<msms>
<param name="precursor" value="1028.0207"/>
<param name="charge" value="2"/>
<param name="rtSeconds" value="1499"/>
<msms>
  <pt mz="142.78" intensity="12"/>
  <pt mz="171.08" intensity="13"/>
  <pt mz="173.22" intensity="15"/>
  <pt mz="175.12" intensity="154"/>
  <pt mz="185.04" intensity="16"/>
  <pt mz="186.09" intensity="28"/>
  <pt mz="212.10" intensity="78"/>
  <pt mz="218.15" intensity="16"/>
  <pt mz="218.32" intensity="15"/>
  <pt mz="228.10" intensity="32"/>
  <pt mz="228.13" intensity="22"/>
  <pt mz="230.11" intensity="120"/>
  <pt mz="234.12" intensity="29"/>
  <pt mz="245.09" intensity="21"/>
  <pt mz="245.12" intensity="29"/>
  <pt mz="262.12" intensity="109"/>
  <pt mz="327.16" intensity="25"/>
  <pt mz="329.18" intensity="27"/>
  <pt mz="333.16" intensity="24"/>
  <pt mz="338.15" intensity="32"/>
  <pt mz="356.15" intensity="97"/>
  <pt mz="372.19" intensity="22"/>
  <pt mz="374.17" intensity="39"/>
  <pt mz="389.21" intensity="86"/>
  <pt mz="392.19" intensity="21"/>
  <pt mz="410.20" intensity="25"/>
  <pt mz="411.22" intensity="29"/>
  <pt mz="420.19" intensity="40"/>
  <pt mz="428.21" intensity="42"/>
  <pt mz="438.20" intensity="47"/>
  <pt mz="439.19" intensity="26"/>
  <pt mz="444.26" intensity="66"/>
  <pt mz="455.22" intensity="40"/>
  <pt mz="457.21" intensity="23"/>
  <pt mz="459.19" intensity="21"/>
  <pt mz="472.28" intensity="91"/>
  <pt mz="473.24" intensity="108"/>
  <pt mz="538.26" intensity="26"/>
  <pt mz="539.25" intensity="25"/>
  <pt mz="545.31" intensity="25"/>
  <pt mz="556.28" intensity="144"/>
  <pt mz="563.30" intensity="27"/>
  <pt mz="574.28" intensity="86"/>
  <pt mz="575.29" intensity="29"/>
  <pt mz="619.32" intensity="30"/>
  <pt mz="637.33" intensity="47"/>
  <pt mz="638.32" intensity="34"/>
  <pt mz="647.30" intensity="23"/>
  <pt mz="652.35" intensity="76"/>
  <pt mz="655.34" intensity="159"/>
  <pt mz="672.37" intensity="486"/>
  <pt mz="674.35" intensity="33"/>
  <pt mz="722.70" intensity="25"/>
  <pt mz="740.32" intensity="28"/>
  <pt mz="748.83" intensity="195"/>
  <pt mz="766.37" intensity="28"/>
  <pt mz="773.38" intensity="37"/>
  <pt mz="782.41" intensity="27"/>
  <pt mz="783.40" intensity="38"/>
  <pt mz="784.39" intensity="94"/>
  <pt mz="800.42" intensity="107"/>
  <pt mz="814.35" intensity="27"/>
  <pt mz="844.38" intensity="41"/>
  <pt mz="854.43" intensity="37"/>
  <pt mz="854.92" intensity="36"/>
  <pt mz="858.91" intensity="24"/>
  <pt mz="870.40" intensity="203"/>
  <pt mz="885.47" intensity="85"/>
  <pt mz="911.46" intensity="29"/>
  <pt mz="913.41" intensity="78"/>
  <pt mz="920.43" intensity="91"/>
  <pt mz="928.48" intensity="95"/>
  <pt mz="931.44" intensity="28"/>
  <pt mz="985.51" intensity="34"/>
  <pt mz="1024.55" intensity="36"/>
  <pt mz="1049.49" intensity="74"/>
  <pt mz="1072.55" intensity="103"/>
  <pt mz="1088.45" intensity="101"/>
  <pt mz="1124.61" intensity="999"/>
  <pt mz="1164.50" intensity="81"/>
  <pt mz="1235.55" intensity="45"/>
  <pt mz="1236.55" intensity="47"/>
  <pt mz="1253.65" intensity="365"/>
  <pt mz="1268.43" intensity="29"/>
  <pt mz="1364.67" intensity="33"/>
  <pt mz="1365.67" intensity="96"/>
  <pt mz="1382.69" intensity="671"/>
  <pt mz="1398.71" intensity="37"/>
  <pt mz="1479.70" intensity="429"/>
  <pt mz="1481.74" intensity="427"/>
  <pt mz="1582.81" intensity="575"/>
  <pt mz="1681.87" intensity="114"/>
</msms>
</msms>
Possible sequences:
1) GSTQVTVEEPVQQPSVVDR 0.99
Modified residues: none
Error: -0.6 ppm
Explained intensity: 59%
From protein: Perilipin-3 (PLIN3, O60664)
Protein positions: 10-28
Taxon: Homo sapiens
Measured neutral mass: 2054.027 Da
Identified fragments:
ion	m/z
y(1)	175.12
y(3)	389.21
y(6)	672.37
y(7)	800.42
y(8)	928.48
y(10)	1124.61
y(11)	1253.65
y(12)	1382.69
y(14)	1582.81
y(15)	1681.87
b(4)	374.17
b(5)	473.24
b(6)	574.28
b(9)	931.44
y(3)-17	372.19
y(7)-18	782.41
y(7)-17	783.40
y(8)-17	911.46
y(12)-18	1364.67
b(3)-18	228.10
b(4)-18	356.15
b(5)-18	455.22
b(6)-18	556.28
b(7)-18	655.34
b(8)-18	784.39
b(13)-18	1365.67
internal TQ-18	212.10
internal QV	228.13
internal TQ	230.11
internal TQV	329.18
internal PVQQPS	637.33

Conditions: Organism(s): Homo sapiens. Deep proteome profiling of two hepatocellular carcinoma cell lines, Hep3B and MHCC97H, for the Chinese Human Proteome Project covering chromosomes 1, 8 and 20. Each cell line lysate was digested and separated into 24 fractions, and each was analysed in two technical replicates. Sample details: run type: fraction series; strain: Hep3B; material: cells; health: hepatocellular carcinoma; method: Q Exactive, data-dependent LC-MS/MS; fraction: fraction 17. Fragmentation used: HCD.